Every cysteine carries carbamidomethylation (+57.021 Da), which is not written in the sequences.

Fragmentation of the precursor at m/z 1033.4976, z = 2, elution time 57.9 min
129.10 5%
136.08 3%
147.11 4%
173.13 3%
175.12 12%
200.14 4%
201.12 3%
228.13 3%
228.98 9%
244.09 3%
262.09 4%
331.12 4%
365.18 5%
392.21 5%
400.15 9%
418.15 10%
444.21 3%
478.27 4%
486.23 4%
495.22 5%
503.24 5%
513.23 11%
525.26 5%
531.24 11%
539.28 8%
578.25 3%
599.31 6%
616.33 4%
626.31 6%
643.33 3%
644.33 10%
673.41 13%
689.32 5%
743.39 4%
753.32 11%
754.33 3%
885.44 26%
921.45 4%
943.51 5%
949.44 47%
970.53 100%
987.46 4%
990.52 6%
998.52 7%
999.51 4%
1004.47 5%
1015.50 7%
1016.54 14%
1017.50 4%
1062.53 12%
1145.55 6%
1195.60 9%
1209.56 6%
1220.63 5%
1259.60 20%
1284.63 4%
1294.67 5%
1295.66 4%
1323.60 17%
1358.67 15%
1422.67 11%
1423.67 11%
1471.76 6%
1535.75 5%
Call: SSGADLLVNM[+15.9949]LPVGSEM[+15.9949]ASR (prob. 90%)
Monoisotopic mass: 2064.9820 Da; Precursor mass error: -0.7 ppm; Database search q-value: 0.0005; Observed mass: 2064.981 Da; Residues the ladder does not order: S1-D5, P12-V13, G14-S19
Ion assignments:
- 175.12: y1
- 244.09: internal-GAD
- 331.12: internal-SGAD
- 400.15: b5-H2O
- 418.15: b5
- 503.24: a6
- 513.23: b6-H2O
- 531.24: b6
- 616.33: a7
- 626.31: b7-H2O
- 644.33: b7
- 689.32: y7-CH4SO
- 743.39: b8
- 753.32: y7
- 885.44: y9-CH4SO
- 949.44: y9
- 998.52: y10-CH4SO
- 1004.47: b10
- 1062.53: y10
- 1209.56: y11
- 1259.60: y12-CH4SO
- 1295.66: b13-H2O
- 1323.60: y12
- 1358.67: y13-CH4SO
- 1422.67: y13
- 1423.67: y13 iso1
- 1471.76: y14-CH4SO
- 1535.75: y14

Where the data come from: The sample: organism: Metallosphaera javensis and Candidatus Micrarchaeota ARM-1; material: whole cells; treatment: co-culture with symbiont ARM-1. For digestion, trypsin was used. The instrument was Orbitrap Exploris 480, and the fragmentation method was HCD.